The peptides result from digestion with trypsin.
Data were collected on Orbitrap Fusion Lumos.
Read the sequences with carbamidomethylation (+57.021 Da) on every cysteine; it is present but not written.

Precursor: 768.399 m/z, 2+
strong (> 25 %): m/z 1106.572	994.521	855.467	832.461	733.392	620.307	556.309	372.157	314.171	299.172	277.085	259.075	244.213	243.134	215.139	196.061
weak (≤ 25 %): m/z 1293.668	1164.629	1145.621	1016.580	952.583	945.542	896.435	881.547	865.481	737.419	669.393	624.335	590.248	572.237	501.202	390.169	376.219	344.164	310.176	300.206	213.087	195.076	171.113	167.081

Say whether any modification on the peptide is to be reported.
No modifications to list.

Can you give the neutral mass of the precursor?
The m/z less the proton mass (1.00728), all multiplied by 2, is 1534.783 Da.

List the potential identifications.
1. LEEGIEQINSIYK (99%)

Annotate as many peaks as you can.
  310.176 y2
  624.335 y5
  737.419 y6
  865.481 y7
  994.521 y8
  1164.629 y10
  1293.668 y11
  243.134 b2
  215.139 a2

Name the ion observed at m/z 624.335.
The annotation at m/z 624.335 is y5, which stands for the last 5 residues (NSIYK), charge 1+.

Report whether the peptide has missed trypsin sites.
It has none.

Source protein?
Spatacsin C-terminal domain-containing protein (EHI_141850, C4LW31), residues 1415 to 1427.

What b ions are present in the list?
b2.